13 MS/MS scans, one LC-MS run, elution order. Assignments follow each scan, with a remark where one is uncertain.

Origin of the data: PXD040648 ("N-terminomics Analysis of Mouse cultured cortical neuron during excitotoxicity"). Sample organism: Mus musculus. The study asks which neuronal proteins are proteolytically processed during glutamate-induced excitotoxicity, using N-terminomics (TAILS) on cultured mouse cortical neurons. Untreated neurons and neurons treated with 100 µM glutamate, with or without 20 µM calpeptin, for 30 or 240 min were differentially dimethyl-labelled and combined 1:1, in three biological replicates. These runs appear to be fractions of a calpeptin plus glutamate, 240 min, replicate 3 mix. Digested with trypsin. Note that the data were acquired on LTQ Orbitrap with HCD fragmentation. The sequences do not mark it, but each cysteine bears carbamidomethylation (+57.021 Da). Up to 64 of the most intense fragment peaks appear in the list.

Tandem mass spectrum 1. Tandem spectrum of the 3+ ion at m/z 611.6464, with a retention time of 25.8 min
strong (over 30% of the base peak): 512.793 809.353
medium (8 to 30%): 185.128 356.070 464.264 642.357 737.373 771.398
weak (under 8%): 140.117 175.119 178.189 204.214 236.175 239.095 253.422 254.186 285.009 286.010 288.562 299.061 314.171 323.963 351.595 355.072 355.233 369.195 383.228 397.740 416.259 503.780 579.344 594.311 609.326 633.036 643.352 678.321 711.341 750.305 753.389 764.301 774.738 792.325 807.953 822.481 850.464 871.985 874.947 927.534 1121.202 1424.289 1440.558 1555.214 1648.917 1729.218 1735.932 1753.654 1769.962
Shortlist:
1) R[Dimethyl]GEEGHDPK[Dimethyl]EPEQLR [doubtful, 35%]
2) none of these [leaning, 65%]
Measured neutral mass: 1831.917 Da
Annotated peaks: 175.119 = y1; 416.259 = y3; 642.357 = y5; 771.398 = y6; 464.264 = y7 2+; 512.793 = y8 2+; 809.353 = b7; 753.389 = y6-H2O; 792.325 = b7-NH3; 254.186 = int. PK[Dimethyl]; 383.228 = int. PK[Dimethyl]E; 609.326 = int. PK[Dimethyl]EPE

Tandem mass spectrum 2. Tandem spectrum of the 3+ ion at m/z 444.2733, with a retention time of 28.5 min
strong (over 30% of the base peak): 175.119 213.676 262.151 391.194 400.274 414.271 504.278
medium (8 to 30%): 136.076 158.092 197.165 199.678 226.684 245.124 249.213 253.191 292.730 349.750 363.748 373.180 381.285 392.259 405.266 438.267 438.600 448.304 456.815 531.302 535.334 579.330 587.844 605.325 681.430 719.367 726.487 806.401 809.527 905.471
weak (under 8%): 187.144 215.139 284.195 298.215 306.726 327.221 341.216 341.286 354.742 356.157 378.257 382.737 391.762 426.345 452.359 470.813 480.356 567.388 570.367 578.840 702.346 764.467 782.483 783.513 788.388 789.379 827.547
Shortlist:
1) K[Dimethyl]IK[Dimethyl]VSNTLESR [tentative, 45%]
2) [Dimethyl]-KIK[Dimethyl]VSNTLESR [tentative, 40%]
These differ only in where the modification sits.
Measured neutral mass: 1329.798 Da
Annotated peaks for the first candidate: 175.119 = y1; 262.151 = y2; 391.194 = y3; 504.278 = y4; 605.325 = y5; 719.367 = y6; 806.401 = y7; 905.471 = y8; 531.302 = y9 2+; 587.844 = y10 2+; 426.345 = b3; 213.676 = b3 2+; 306.726 = b5 2+; 726.487 = b6; 363.748 = b6 2+; 414.271 = b7 2+; 470.813 = b8 2+; 535.334 = b9 2+; 158.092 = y1-NH3; 245.124 = y2-NH3; 373.180 = y3-H2O; 702.346 = y6-NH3; 788.388 = y7-H2O; 789.379 = y7-NH3; 579.330 = y10-NH3 2+; 253.191 = b2-NH3; 298.215 = b5-NH3 2+; 354.742 = b6-H2O 2+; 809.527 = b7-H2O; 405.266 = b7-H2O 2+; 438.267 = p-H2O 3+; 438.600 = p-NH3 3+; 187.144 = int. TL-CO; 215.139 = int. TL

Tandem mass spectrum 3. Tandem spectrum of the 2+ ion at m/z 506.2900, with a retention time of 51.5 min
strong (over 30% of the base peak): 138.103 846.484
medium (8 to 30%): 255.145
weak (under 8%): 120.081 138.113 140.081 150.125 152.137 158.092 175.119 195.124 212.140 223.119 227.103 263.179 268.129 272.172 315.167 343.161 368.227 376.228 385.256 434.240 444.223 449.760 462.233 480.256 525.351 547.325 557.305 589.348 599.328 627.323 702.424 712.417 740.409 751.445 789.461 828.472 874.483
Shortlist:
1) [Dimethyl]-HGSLGFLPR [fairly confident, 90%]
Error: -0.7 ppm; Explained intensity: 86%; Bond coverage: 8 of 8; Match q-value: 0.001; Measured neutral mass: 1010.565 Da
Annotated peaks: 175.119 = y1; 272.172 = y2; 385.256 = y3; 589.348 = y5; 702.424 = y6; 789.461 = y7; 846.484 = y8; 223.119 = b2; 480.256 = b5; 627.323 = b6; 740.409 = b7; 158.092 = y1-NH3; 255.145 = y2-NH3; 368.227 = y3-NH3; 828.472 = y8-H2O; 138.103 = a1; 195.124 = a2; 599.328 = a6; 712.417 = a7; 315.167 = int. GSLG; 120.081 = F immonium

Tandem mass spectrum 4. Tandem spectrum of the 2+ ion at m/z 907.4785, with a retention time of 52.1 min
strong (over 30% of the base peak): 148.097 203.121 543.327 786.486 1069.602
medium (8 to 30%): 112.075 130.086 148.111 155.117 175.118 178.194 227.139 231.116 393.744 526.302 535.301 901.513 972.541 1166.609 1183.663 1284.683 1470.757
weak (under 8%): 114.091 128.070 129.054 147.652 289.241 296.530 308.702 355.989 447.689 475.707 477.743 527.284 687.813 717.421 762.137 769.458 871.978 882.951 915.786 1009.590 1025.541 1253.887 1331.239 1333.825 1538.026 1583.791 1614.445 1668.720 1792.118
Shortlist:
1) VMLGETNPADSK[Dimethyl]PGTIR [fairly confident, 90%]
Error: +1.1 ppm; Explained intensity: 47%; Bond coverage: 10 of 16; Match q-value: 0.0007; Measured neutral mass: 1812.942 Da
Annotated peaks: 175.118 = y1; 543.327 = y5; 786.486 = y7; 901.513 = y8; 972.541 = y9; 1069.602 = y10; 535.301 = y10 2+; 1183.663 = y11; 1284.683 = y12; 1470.757 = y14; 231.116 = b2; 526.302 = y5-NH3; 769.458 = y7-NH3; 1166.609 = y11-NH3; 203.121 = a2; 527.284 = int. PADSK[Dimethyl]

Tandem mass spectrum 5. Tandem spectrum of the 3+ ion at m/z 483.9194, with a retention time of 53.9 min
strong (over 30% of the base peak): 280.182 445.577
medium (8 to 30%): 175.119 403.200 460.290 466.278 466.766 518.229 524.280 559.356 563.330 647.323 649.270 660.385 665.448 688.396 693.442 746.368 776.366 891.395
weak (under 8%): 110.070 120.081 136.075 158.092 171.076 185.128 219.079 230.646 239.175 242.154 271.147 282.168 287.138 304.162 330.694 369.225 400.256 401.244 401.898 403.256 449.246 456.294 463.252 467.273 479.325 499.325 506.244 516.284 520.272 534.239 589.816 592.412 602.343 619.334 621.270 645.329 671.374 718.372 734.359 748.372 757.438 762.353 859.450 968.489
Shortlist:
1) DMK[Dimethyl]DMLEVK[Dimethyl]ER [fairly confident, 90%]
Error: -0.2 ppm; Explained intensity: 62%; Bond coverage: 10 of 10; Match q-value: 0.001; Measured neutral mass: 1448.736 Da
Annotated peaks: 175.119 = y1; 304.162 = y2; 460.290 = y3; 230.646 = y3 2+; 559.356 = y4; 280.182 = y4 2+; 688.396 = y5; 401.244 = y6 2+; 466.766 = y7 2+; 524.280 = y8 2+; 602.343 = y9 2+; 401.898 = y9 3+; 445.577 = y10 3+; 403.200 = b3; 518.229 = b4; 649.270 = b5; 762.353 = b6; 891.395 = b7; 158.092 = y1-NH3; 287.138 = y2-NH3; 671.374 = y5-NH3; 219.079 = a2; 621.270 = a5; 734.359 = a6; 516.284 = int. K[Dimethyl]DML; 534.239 = int. MK[Dimethyl]DM

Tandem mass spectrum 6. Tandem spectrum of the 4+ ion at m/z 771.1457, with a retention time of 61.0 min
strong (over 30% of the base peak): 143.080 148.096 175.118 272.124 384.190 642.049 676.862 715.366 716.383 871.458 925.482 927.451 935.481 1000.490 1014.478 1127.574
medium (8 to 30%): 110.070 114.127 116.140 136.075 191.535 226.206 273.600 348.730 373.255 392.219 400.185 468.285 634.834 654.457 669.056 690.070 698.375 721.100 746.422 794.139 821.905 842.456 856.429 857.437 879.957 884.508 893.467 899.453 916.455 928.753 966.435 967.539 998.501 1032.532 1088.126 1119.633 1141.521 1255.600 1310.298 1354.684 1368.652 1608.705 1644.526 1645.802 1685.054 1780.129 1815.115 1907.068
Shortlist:
1) [Dimethyl]-GGEQINK[Dimethyl]IQQDSGCK[Dimethyl]VQISPDSGGLPER [tentative, 40%]
2) none of these [tentative, 60%]
Measured neutral mass: 3080.554 Da
Annotated peaks: 175.118 = y1; 715.366 = y7; 927.451 = y9; 1014.478 = y10; 1127.574 = y11; 1255.600 = y12; 143.080 = b2; 272.124 = b3; 400.185 = b4; 392.219 = b7 2+; 1354.684 = b12; 384.190 = y3-NH3; 899.453 = y17-NH3 2+

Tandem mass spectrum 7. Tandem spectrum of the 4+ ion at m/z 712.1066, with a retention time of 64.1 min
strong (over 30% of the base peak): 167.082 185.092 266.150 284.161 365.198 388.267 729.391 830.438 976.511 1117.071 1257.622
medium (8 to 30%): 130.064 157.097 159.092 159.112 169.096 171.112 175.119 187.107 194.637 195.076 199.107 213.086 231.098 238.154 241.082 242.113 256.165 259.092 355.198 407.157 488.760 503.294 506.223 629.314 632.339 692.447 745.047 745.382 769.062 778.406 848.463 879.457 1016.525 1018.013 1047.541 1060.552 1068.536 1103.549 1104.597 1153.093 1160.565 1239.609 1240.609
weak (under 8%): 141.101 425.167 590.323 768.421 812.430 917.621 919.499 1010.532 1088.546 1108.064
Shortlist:
1) EEPSVAPTSTGK[Dimethyl]TFQPGSWTPEDGK[Dimethyl]R [leaning, 80%]
2) none of these [doubtful, 20%]
Measured neutral mass: 2844.397 Da
Annotated peaks: 175.119 = y1; 388.267 = y3; 194.637 = y3 2+; 503.294 = y4; 632.339 = y5; 729.391 = y6; 365.198 = y6 2+; 830.438 = y7; 1016.525 = y8; 1103.549 = y9; 1160.565 = y10; 1257.622 = y11; 629.314 = y11 2+; 1018.013 = y18 2+; 1068.536 = y19 2+; 1117.071 = y20 2+; 745.047 = y20 3+; 259.092 = b2; 812.430 = y7-H2O; 1239.609 = y11-H2O; 1240.609 = y11-NH3; 1108.064 = y20-H2O 2+; 241.082 = b2-H2O; 425.167 = b4-H2O; 231.098 = a2; 141.101 = int. AP-CO; 157.097 = int. PS-CO; 159.112 = int. SV-CO; 167.082 = int. PS-H2O; 169.096 = int. AP; 171.112 = int. VA; 185.092 = int. PS; 187.107 = int. SV; 199.107 = int. PT; 242.113 = int. PGS; 266.150 = int. PSV-H2O; 284.161 = int. PSV; 355.198 = int. PSVA; 159.092 = W immonium; 745.382 = y20 3+ 13C

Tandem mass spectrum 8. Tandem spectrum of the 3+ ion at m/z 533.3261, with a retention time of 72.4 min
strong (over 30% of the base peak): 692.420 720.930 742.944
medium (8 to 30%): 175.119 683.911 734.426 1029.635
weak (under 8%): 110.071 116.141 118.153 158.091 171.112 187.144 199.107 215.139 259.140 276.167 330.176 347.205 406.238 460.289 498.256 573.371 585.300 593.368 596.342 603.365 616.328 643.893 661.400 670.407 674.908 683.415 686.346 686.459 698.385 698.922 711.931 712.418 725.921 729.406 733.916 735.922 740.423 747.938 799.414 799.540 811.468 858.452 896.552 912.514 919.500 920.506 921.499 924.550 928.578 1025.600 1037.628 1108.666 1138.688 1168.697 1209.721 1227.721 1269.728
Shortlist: no reliable match
Measured neutral mass: 1596.956 Da

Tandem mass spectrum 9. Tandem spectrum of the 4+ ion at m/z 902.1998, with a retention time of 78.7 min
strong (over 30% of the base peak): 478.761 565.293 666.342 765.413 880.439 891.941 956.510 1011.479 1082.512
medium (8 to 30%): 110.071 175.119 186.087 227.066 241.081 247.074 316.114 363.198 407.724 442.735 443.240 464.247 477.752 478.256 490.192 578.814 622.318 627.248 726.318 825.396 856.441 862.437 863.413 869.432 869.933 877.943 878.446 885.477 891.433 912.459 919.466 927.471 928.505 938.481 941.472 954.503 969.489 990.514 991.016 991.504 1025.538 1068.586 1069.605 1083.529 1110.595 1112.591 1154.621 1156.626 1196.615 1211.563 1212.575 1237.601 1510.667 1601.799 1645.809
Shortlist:
1) [Dimethyl:2H(4)]-TERPVNSAALSPNYDHVVLGGGQEAMDVTTTSTR [tentative, 40%]
2) none of these [tentative, 60%]
Measured neutral mass: 3604.770 Da
Annotated peaks: 175.119 = y1; 363.198 = y3; 464.247 = y4; 565.293 = y5; 666.342 = y6; 765.413 = y7; 880.439 = y8; 1011.479 = y9; 1082.512 = y10; 1211.563 = y11; 1510.667 = y15; 862.437 = y8-H2O; 863.413 = y8-NH3; 490.192 = int. PNYD; 627.248 = int. PNYDH; 726.318 = int. PNYDHV; 110.071 = H immonium; 1212.575 = y11 13C

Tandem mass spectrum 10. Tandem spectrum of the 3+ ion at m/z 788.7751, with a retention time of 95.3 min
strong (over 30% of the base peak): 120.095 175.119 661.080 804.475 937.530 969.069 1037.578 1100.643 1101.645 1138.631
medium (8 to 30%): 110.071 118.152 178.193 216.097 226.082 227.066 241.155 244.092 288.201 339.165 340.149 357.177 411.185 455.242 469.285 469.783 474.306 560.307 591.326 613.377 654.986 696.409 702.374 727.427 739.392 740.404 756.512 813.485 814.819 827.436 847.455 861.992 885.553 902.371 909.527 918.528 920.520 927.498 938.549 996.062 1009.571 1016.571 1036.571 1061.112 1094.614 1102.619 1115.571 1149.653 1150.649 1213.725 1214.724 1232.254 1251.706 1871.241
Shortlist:
1) QDLATLDVTK[Dimethyl]LTPLSHEVISR [fairly confident, 85%]
2) none of these [doubtful, 15%]
Error: -1.1 ppm; Explained intensity: 44%; Bond coverage: 13 of 20; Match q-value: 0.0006; Measured neutral mass: 2363.303 Da
Annotated peaks: 175.119 = y1; 474.306 = y4; 740.404 = y6; 827.436 = y7; 1037.578 = y9; 1138.631 = y10; 1251.706 = y11; 804.475 = y14 2+; 861.992 = y15 2+; 918.528 = y16 2+; 969.069 = y17 2+; 1061.112 = y19 2+; 244.092 = b2; 357.177 = b3; 909.527 = y16-H2O 2+; 996.062 = y18-NH3 2+; 226.082 = b2-H2O; 227.066 = b2-NH3; 339.165 = b3-H2O; 340.149 = b3-NH3; 411.185 = b4-NH3; 216.097 = a2; 110.071 = H immonium

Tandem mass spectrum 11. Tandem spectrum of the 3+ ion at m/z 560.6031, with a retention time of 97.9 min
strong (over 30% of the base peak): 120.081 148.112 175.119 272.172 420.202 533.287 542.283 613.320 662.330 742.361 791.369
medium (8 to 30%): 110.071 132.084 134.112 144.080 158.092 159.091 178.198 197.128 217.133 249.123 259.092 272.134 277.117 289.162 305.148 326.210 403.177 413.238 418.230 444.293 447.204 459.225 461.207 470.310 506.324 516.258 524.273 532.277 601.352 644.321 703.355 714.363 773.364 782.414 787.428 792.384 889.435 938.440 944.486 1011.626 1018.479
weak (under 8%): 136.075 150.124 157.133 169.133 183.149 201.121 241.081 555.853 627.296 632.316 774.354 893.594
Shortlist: unidentified
Measured neutral mass: 1678.787 Da

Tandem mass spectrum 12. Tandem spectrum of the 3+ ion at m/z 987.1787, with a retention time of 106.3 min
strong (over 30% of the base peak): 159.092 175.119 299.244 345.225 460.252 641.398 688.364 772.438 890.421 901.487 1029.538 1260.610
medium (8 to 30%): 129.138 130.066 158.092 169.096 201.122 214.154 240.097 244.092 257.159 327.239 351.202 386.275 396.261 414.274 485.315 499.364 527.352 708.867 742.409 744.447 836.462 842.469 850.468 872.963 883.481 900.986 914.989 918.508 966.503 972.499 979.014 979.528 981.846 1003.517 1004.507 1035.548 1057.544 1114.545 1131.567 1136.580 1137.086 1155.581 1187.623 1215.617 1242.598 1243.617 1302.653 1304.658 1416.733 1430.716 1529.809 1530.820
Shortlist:
1) [Dimethyl]-KGISLNMEQWSQLK[Dimethyl]EQISDIDDAVR [leaning, 75%]
2) K[Dimethyl]GISLNMEQWSQLK[Dimethyl]EQISDIDDAVR [doubtful, 15%]
These differ only in where the modification sits.
Measured neutral mass: 2958.514 Da
Annotated peaks for the first candidate: 175.119 = y1; 345.225 = y3; 460.252 = y4; 688.364 = y6; 890.421 = y8; 1003.517 = y9; 1131.567 = y10; 1260.610 = y11; 1416.733 = y12; 708.867 = y12 2+; 1529.809 = y13; 872.963 = y15 2+; 214.154 = b2; 327.239 = b3; 414.274 = b4; 527.352 = b5; 641.398 = b6; 772.438 = b7; 901.487 = b8; 1029.538 = b9; 1215.617 = b10; 1302.653 = b11; 1430.716 = b12; 850.468 = b14 2+; 914.989 = b15 2+; 979.014 = b16 2+; 1035.548 = b17 2+; 1136.580 = b19 2+; 158.092 = y1-NH3; 257.159 = y2-NH3; 1114.545 = y10-NH3; 1242.598 = y11-H2O; 396.261 = b4-H2O; 883.481 = b8-H2O; 129.138 = a1; 299.244 = a3; 386.275 = a4; 499.364 = a5; 744.447 = a7; 1187.623 = a10; 201.122 = int. IS; 159.092 = W immonium; 1137.086 = b19 2+ 13C; 1530.820 = y13 13C

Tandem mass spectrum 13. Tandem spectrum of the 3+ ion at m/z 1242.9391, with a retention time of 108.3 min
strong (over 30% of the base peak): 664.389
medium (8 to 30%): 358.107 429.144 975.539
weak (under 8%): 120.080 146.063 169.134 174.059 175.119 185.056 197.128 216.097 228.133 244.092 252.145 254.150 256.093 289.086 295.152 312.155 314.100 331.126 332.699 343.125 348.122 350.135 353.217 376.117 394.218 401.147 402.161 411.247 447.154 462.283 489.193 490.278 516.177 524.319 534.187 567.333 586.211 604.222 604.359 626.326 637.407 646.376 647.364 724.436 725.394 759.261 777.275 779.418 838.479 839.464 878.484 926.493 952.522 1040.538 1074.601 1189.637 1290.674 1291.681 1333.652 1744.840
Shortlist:
1) [Dimethyl]-M[Oxidation]DSASQDINLNSPNK[Dimethyl]GVLSDFMTDVPVDPGVVHR [doubtful, 35%]
2) [Dimethyl]-MDSASQDINLNSPNK[Dimethyl]GVLSDFM[Oxidation]TDVPVDPGVVHR [doubtful, 5%]
3) none of these [tentative, 60%]
These differ only in where the modification sits.
Measured neutral mass: 3725.795 Da
Annotated peaks for the first candidate: 175.119 = y1; 411.247 = y3; 567.333 = y5; 664.389 = y6; 332.699 = y6 2+; 779.418 = y7; 878.484 = y8; 975.539 = y9; 1074.601 = y10; 1189.637 = y11; 1290.674 = y12; 295.152 = y2-NH3; 394.218 = y3-NH3; 647.364 = y6-NH3; 350.135 = a3; 169.134 = int. VP-CO; 197.128 = int. VP; 216.097 = int. SQ; 228.133 = int. IN; 244.092 = int. QD; 254.150 = int. PGV; 312.155 = int. DVP; 331.126 = int. SQD; 348.122 = int. MTD; 353.217 = int. PGVV; 402.161 = int. ASQD; 490.278 = int. PGVVH; 524.319 = int. PNK[Dimethyl]GV; 637.407 = int. PNK[Dimethyl]GVL; 120.080 = F immonium; 1291.681 = y12 13C